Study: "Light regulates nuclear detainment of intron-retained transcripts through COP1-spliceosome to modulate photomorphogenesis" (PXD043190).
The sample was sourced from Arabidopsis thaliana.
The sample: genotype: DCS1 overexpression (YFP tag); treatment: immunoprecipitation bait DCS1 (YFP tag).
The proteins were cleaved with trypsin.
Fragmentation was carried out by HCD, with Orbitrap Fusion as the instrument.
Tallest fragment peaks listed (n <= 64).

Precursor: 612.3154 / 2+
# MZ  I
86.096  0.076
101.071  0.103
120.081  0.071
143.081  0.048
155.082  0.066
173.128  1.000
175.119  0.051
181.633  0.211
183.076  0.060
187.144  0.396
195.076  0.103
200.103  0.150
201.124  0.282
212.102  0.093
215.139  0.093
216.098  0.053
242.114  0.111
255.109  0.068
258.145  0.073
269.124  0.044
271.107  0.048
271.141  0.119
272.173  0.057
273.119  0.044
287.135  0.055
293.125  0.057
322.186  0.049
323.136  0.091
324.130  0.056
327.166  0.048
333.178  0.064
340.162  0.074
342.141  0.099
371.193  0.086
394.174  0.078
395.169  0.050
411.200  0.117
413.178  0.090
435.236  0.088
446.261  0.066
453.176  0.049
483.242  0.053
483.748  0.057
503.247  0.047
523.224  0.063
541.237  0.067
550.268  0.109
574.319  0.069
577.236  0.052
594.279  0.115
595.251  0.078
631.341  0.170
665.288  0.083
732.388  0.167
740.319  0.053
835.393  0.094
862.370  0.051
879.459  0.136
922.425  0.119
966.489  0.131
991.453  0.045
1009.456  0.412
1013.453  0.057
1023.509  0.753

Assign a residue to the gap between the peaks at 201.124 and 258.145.
The gap comes to 57.021. The residue that fits is glycine (G), residue mass 57.021.

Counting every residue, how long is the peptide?
Residue count: 13.

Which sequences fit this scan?
TVGSFTGGALADK [99%]

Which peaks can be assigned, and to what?
ion	m/z
immonium L/I	86.10
immonium F	120.08
a2	173.13
b2	201.12
int TGG	216.10
b3	258.15
int TGGA	287.14
b4-H2O	327.17
y3	333.18
int ALAD	371.19
y4	446.26
y10++	483.75
y6	574.32
y7	631.34
y8	732.39
y9	879.46
y10	966.49
y11	1023.51

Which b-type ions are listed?
b2 and b3.

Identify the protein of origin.
Plastidic glucose transporter 4 (At5g16150, Q56ZZ7), residues 158 to 170; the same sequence is also encoded elsewhere (other genes: 2).

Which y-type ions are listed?
y3, y4, y6, y7, y8, y9, y10 and y11.